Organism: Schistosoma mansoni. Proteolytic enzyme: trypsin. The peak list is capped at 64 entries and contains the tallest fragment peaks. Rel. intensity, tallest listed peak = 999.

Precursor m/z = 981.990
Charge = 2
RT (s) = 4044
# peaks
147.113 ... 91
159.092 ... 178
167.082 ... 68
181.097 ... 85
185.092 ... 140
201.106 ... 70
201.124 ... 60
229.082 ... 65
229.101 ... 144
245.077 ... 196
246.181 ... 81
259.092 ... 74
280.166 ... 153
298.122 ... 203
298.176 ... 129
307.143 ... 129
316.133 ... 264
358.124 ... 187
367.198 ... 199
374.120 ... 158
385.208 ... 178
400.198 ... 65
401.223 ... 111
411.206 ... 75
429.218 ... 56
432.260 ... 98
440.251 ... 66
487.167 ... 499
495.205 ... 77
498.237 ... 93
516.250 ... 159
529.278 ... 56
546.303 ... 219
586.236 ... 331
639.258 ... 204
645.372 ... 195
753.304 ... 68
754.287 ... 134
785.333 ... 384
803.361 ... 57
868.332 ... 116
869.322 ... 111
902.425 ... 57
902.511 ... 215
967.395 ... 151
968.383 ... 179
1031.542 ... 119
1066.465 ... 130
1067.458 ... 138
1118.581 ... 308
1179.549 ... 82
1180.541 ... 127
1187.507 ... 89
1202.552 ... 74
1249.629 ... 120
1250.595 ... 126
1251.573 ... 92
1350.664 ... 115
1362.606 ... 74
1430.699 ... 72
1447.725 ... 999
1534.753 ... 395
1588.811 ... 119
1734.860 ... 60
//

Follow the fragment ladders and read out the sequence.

Precursor m/z 981.990, charge 2+, neutral mass 1961.965 Da.

The y ions, taken from the C-terminus, build up from water plus a proton (19.018):
y1 147.113: +128.095 = K
y2 246.181: +99.068 = V
y3 432.260: +186.079 = W
y4 546.303: +114.043 = N
y5 645.372: +99.069 = V
y? 902.511: +257.139 = a gap that could be E + K, or R + T
y? 1031.542: +129.031 = E
y? 1118.581: +87.039 = S
y? 1249.629: +131.048 = M
y? 1350.664: +101.035 = T
y? 1447.725: +97.061 = P
y? 1534.753: +87.028 = S
y? 1734.860: +200.107 = a gap that could be L/I + S, or T + V
Interval from the last y ion to the full peptide (MH+): 228.11 = a gap that could be D + L/I, or E + V, or M + P

Take a proton (1.007) as the start and read the b series from the N-terminus:
b2 229.101: +228.094 = a gap that could be D + L/I, or E + V, or M + P, or N + N
b3 316.133: +87.032 = S
b4 429.218: +113.085 = L/I
b5 516.250: +87.032 = S

That gives [gap 228.094]SLSPTMSE[gap 257.139]VNWVK; these steps do not settle the rest. Any L could be I.

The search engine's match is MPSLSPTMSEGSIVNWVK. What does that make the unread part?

- MP: calculated 228.093, observed 228.094
- GSI: calculated 257.138, observed 257.139
Its calculated mass is 1961.959 Da, and the precursor gives 1961.965.

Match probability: 99%
Ion assignments:
ion	m/z
y1	147.113
imm W	159.092
int PS-H2O	167.082
int PS	185.092
a2	201.106
int SL	201.124
b2	229.101
y2	246.181
int PSL-H2O	280.166
b3-H2O	298.122
int PSL	298.176
b3	316.133
int PSLS	385.208
int VNW	400.198
a4	401.223
b4-H2O	411.206
b4	429.218
y3	432.260
b5-H2O	498.237
b5	516.250
y4-NH3	529.278
y4	546.303
y5	645.372
y8	902.511
y9	1031.542
y10	1118.581
b12-H2O	1187.507
y11	1249.629
y12	1350.664
y13-NH3	1430.699
y13	1447.725
y14	1534.753
y16	1734.860